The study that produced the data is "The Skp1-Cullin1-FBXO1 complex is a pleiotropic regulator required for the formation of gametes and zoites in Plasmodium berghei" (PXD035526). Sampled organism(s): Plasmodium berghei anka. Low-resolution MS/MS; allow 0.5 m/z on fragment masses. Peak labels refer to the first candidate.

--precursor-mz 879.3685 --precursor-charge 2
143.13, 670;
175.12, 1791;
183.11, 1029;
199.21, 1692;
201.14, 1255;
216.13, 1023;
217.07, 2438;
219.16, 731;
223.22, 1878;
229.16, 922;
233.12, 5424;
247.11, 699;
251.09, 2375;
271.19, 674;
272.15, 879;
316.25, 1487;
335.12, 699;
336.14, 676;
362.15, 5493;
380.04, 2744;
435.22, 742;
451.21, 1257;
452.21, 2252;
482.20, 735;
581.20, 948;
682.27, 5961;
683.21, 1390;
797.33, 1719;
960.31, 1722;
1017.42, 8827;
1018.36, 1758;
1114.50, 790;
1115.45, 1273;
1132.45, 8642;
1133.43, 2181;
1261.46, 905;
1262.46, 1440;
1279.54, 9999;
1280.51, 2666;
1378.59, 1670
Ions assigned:
ion	m/z
y1	175.12
a2	223.22
b2-H2O	233.12
b2	251.09
y2-H2O	271.19
y2-NH3	272.15
b3-H2O	362.15
b3	380.04
y3-NH3	435.22
a4	451.21
y3	452.21
y4	581.20
y5	682.27
y5 M+1	683.21
y6	797.33
y7	960.31
y8	1017.42
y8 M+1	1018.36
y9-H2O	1114.50
y9-NH3	1115.45
y9	1132.45
y9 M+1	1133.43
y10-H2O	1261.46
y10-NH3	1262.46
y10	1279.54
y10 M+1	1280.51
y11	1378.59
Assignment: YSEVFN[+0.9840]GYDTEYNR
Estimated probability: 0.99
Modified residues: deamidation on N6; Share of listed intensity explained: 85%; Bond coverage: 11 of 13; Residues the ladder does not order: Y1-S2, Y12-N13